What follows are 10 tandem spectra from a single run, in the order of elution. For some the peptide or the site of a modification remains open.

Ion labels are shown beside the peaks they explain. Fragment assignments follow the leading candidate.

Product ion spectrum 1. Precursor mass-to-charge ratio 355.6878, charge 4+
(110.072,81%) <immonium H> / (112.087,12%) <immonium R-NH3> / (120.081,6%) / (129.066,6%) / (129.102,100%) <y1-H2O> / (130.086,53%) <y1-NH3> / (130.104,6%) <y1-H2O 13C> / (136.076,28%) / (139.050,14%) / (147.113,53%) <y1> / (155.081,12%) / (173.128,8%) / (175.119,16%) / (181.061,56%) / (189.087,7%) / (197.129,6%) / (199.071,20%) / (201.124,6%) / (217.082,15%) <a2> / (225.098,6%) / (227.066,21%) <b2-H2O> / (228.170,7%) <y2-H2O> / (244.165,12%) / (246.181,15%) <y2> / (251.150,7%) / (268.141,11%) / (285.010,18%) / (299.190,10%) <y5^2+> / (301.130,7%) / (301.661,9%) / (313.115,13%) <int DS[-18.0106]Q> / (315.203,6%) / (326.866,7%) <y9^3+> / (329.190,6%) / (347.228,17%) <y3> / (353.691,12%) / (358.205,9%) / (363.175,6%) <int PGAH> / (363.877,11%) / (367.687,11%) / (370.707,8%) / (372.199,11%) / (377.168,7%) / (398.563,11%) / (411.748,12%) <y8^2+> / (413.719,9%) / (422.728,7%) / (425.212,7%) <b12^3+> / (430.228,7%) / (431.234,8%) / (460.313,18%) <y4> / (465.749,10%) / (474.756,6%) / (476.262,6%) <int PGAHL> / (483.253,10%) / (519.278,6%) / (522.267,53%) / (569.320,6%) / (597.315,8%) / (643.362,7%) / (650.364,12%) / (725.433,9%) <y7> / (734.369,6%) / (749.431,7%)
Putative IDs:
- EDS[-18.0106]QRPGAHLTVK: 35%
- ED[-18.0106]SQRPGAHLTVK: 30%
- E[-18.0106]DSQRPGAHLTVK: 20%
These differ only in where the modification sits.
Measured neutral mass: 1418.722 Da

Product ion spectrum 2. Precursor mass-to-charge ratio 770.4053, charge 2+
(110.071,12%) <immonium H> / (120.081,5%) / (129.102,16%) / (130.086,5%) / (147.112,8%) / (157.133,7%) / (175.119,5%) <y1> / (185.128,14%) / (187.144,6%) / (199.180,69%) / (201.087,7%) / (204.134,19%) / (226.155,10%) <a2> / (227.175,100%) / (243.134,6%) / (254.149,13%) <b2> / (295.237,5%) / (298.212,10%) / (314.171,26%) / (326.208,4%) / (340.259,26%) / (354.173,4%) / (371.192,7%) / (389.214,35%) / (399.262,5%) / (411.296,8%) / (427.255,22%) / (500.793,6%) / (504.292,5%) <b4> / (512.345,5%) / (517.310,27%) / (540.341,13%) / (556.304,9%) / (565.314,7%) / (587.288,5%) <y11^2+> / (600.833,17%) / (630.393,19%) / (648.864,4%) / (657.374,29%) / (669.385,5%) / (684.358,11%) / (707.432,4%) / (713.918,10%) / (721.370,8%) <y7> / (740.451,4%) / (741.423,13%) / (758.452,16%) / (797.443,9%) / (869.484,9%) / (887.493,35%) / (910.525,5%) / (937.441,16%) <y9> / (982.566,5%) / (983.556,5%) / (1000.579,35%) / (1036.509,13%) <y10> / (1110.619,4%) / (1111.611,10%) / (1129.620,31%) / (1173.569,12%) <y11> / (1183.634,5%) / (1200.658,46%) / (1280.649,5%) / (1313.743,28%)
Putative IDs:
- [+26.0157]-NLLHVTDTGVGMTR: 30%
- something else: 70%
Measured neutral mass: 1538.796 Da

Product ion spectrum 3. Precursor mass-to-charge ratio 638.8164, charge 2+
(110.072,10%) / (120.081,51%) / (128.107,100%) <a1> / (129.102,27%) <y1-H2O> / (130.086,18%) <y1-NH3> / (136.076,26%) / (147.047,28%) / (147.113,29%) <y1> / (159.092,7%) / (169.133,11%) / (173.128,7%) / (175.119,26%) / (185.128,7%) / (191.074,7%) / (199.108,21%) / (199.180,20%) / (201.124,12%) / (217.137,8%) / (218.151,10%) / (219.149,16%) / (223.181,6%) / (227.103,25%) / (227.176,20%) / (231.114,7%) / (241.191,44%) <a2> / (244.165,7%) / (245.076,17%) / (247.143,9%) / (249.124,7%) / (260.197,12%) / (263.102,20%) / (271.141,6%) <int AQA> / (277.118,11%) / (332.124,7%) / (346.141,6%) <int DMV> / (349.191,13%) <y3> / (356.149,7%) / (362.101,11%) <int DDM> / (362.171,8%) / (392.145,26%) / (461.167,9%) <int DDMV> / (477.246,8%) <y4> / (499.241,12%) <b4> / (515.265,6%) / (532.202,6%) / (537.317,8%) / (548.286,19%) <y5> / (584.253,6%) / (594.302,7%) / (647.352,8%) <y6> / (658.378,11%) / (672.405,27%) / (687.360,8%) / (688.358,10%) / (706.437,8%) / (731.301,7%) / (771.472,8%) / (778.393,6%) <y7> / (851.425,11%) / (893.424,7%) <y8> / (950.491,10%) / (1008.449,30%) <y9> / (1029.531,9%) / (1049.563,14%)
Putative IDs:
- [+42.0106]-LIDDMVAQAMK: 90%
Chemical formula: C54H93N13O18S2 | Measured neutral mass: 1275.618 Da | Residues the ladder does not order: L1-I2, A9-M10

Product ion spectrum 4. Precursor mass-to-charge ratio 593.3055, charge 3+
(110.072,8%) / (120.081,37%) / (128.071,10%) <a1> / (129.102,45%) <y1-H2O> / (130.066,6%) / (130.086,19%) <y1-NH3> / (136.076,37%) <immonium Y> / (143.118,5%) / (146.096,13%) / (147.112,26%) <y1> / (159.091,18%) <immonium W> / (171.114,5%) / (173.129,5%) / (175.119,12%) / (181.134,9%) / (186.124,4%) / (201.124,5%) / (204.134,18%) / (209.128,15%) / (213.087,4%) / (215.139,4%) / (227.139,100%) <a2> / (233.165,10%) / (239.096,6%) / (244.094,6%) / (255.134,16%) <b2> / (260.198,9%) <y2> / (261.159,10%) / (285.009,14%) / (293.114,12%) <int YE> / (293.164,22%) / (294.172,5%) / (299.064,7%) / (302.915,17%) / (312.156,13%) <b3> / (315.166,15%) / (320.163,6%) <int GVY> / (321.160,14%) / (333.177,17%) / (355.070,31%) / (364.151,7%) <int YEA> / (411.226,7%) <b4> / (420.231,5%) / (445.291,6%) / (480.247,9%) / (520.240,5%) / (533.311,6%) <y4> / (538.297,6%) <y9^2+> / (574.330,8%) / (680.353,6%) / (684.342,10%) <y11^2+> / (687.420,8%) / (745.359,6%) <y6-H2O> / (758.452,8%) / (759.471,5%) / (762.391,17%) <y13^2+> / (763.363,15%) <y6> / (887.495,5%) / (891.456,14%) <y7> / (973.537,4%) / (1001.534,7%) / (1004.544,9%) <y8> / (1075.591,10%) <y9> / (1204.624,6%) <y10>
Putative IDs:
- [+26.0157]-EVGVYEALKDDSWLK: 90%
Measured neutral mass: 1776.895 Da | Residues the ladder does not order: E1-V2, S12-W13

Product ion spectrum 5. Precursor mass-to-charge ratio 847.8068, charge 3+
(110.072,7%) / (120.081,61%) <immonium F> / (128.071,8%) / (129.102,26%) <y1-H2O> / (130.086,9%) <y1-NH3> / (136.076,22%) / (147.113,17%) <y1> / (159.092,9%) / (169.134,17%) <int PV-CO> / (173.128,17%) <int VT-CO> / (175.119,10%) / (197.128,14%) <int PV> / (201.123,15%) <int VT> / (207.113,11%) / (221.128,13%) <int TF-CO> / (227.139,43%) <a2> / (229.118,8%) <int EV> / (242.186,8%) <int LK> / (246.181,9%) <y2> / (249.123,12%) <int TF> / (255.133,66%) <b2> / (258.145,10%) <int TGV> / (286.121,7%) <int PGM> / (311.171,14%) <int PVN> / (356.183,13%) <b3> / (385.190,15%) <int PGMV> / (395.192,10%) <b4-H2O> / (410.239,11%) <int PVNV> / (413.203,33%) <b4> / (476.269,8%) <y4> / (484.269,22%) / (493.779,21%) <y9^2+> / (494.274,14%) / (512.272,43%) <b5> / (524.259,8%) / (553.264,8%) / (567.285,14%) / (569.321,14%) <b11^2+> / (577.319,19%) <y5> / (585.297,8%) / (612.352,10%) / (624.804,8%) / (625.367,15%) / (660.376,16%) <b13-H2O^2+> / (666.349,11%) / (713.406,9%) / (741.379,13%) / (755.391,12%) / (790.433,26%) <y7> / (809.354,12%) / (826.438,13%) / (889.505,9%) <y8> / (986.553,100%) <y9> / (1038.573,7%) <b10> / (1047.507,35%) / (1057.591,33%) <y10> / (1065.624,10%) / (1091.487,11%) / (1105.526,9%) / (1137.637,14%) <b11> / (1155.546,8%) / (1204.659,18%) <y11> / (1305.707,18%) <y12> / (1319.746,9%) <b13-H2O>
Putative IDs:
- [+26.0157]-VETGVLKPGMVVTFAPVNVTTEVK: 90%
Measured neutral mass: 2540.399 Da | Residues the ladder does not order: V1-E2, L6-M10, N18-V19, T21-E22

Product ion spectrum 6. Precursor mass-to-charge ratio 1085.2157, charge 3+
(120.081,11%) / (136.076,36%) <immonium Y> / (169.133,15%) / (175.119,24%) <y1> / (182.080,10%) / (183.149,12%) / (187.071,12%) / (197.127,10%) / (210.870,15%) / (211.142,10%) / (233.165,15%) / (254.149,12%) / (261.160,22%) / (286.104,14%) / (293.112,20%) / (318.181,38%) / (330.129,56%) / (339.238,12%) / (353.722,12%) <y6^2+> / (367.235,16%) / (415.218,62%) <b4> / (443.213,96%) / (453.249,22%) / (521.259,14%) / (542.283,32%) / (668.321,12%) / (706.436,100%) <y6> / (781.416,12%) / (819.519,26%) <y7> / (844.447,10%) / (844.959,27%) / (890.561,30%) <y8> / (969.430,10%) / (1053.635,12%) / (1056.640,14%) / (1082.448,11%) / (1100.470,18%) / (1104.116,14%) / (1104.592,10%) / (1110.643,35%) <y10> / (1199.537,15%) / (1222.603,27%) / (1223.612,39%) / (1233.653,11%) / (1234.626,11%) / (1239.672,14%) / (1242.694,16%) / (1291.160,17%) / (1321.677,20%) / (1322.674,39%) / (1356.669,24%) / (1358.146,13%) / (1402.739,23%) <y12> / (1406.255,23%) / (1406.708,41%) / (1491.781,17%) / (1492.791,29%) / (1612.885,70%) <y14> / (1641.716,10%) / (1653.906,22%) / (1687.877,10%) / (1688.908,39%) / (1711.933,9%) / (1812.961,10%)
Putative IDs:
- [+42.0106]-TTGIVM[+15.9949]DSGDGVTHIVPIYEGYALPHAILR: 40%
- something else: 60%
Measured neutral mass: 3252.625 Da

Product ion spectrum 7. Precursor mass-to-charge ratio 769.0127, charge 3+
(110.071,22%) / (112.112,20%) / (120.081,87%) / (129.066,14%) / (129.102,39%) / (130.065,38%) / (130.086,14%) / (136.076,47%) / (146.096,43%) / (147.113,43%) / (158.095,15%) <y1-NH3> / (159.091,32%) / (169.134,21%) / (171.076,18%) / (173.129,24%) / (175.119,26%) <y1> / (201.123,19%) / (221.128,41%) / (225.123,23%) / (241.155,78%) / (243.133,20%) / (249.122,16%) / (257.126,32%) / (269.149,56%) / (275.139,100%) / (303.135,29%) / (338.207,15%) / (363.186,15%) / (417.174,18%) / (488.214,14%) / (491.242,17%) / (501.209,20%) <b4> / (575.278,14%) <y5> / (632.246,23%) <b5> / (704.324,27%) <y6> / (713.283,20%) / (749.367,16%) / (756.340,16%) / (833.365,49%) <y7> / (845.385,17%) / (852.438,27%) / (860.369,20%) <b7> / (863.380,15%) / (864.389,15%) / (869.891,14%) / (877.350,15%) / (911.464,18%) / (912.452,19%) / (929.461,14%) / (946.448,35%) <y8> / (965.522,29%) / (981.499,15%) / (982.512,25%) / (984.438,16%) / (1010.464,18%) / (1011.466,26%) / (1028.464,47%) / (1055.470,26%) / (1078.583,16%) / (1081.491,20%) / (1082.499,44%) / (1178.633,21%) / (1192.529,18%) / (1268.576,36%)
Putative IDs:
- [+42.0106]-MAQQMLDLEEQLEEEEAAR: 30%
- something else: 70%
Measured neutral mass: 2304.016 Da

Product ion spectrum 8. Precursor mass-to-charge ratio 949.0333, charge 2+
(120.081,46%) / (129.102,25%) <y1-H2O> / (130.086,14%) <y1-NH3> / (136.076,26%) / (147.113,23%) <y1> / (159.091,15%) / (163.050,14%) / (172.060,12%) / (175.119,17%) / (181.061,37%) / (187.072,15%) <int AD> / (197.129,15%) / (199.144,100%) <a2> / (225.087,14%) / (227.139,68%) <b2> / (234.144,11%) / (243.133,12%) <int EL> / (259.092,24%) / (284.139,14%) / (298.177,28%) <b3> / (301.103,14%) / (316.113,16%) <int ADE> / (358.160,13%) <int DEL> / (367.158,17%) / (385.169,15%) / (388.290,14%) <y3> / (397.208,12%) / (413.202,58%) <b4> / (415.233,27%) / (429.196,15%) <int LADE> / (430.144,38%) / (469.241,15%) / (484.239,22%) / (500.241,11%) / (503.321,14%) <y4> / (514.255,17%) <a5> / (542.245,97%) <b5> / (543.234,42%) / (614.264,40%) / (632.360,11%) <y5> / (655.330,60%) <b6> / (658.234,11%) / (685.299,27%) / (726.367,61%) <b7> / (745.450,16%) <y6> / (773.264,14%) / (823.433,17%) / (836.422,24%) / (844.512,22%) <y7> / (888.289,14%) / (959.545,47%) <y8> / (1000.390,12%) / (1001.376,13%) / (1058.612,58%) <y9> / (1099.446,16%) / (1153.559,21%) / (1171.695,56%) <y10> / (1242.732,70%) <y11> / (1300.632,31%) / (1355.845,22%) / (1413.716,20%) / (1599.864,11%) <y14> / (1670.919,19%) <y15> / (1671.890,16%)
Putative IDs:
- [+26.0157]-SLADELALVDVLEDKLK: 90%
Measured neutral mass: 1896.052 Da | Residues the ladder does not order: S1-L2, K15-L16

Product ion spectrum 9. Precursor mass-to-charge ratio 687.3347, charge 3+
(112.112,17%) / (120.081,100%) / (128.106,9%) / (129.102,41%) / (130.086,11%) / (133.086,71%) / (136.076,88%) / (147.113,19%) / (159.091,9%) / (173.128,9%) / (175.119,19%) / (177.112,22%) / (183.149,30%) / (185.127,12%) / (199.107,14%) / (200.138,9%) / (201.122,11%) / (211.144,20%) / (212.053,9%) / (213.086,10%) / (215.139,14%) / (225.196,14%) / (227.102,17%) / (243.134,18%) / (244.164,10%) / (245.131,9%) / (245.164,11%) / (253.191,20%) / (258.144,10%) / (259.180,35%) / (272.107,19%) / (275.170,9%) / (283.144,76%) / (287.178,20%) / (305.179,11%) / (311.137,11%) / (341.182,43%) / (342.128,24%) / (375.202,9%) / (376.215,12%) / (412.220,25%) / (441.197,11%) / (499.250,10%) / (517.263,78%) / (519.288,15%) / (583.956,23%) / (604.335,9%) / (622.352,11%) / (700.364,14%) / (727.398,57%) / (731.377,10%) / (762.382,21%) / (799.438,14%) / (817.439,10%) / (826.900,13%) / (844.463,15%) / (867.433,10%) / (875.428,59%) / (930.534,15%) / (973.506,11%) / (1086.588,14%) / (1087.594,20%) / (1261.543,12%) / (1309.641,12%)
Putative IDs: unknown
Measured neutral mass: 2058.982 Da

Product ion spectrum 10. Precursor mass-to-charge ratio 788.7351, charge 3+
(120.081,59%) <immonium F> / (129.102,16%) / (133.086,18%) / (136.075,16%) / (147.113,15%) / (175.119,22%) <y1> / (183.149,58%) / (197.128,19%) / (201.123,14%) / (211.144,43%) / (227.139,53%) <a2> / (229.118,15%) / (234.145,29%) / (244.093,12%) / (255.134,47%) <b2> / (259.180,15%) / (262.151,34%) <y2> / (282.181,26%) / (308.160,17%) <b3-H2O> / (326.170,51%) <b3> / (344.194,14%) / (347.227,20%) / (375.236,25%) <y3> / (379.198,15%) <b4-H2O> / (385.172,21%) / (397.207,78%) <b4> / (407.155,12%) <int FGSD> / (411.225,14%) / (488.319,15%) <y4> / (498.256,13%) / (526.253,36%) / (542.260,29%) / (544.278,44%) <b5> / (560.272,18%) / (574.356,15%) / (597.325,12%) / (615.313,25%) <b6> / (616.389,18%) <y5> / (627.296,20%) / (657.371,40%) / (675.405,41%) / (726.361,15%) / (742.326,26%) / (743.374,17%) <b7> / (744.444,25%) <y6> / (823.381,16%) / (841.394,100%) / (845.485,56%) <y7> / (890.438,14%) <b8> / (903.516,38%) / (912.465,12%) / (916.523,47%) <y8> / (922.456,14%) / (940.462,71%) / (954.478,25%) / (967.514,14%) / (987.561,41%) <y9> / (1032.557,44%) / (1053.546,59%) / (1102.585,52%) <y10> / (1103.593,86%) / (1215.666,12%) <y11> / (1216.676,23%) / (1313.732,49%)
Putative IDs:
- [+26.0157]-EVAAFAQFGSDLDAATQQLLSR: 90%
Measured neutral mass: 2363.183 Da | Residues the ladder does not order: E1-V2, G9-D11

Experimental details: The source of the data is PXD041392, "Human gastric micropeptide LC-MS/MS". The analysed material came from Homo sapiens. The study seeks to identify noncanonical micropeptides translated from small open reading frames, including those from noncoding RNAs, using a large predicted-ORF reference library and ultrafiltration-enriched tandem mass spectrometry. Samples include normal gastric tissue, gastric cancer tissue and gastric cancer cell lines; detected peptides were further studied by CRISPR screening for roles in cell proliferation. Sample conditions: extract: 3-10 kDa ultrafiltration fraction. Digest: trypsin. Mass spectrometer: Orbitrap Fusion Lumos. Fragmentation method: HCD.